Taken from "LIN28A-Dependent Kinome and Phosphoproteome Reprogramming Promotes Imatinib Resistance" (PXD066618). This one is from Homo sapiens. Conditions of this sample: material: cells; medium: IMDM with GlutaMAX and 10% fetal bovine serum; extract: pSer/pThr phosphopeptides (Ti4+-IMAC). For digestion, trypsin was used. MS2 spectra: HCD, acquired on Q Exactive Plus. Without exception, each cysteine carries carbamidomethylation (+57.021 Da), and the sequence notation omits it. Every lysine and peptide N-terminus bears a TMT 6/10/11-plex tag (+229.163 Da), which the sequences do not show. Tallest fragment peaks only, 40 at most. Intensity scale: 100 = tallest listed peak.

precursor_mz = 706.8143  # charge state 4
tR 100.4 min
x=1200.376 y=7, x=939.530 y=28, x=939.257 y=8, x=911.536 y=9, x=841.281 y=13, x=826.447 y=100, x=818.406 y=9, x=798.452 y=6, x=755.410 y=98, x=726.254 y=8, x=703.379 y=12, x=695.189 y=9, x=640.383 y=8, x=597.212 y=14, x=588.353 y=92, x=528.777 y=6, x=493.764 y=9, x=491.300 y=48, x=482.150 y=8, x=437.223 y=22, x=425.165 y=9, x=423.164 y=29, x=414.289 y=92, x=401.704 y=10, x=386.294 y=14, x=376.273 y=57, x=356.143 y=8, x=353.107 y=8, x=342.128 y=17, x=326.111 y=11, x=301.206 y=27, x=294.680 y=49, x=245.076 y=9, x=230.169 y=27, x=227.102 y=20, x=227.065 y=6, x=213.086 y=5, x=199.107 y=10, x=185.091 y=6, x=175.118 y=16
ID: AIPEDAIPEES(+79.97)GDEDEDDPDK
Estimated probability: 99%
PTMs: phosphorylation on S11 | Molecular formula: C109[13C]8H181N24[15N]2O52P | Calculated monoisotopic mass: 2823.2265 Da | Precursor error: +0.6 ppm | Explained intensity: 81% | Protein match: Histone deacetylase 1 (HDAC1, Q13547) | Organism: Homo sapiens | Precursor neutral mass: 2823.228 Da
Fragment assignments: y1 (376.273), y2 (491.300), y3 (588.353), y3++ (294.680), y4 (703.379), y5 (818.406), b1 (301.206), b2 (414.289), b4 (640.383), b5 (755.410), b6 (826.447), b7 (939.530), a2 (386.294), a6 (798.452), a7 (911.536), internal DP-CO (185.091), internal PE-CO (199.107), internal DP (213.086), internal ED-H2O (227.065), internal PE (227.102), internal ED (245.076), internal PED (342.128), internal PEE (356.143), internal PEES(+79.97)GD (695.189), cleaved tag (230.169)